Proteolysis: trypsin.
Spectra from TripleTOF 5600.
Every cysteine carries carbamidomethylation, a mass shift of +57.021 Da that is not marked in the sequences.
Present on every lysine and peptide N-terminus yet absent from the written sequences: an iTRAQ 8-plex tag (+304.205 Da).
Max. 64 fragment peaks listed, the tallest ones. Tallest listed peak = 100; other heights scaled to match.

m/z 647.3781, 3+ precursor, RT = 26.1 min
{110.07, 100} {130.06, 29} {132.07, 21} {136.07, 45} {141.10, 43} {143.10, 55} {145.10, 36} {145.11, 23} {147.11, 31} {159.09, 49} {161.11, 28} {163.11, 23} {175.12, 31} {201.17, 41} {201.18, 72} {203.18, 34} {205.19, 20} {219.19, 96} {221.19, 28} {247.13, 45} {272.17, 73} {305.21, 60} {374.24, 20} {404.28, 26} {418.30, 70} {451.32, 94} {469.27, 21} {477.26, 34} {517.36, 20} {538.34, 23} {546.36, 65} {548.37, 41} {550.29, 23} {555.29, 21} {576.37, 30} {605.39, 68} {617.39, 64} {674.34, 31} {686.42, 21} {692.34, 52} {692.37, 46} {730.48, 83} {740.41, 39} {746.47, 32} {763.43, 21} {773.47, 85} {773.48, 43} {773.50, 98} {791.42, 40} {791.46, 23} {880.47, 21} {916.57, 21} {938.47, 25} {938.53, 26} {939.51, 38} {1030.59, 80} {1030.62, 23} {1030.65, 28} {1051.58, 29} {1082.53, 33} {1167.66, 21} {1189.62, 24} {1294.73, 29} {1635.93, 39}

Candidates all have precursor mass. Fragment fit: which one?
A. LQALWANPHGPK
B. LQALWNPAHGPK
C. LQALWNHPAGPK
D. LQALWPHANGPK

Option: C; peptide: LQALWNHPAGPK.

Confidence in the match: 0.99
Peak identities:
  451.32 y1
  548.37 y2
  605.39 y3
  773.48 y5
  418.30 b1
  546.36 b2
  617.39 b3
  730.48 b4
  916.57 b5
  1030.59 b6
  1167.66 b7
  110.07 imm H
  159.09 imm W
  305.21 intact tag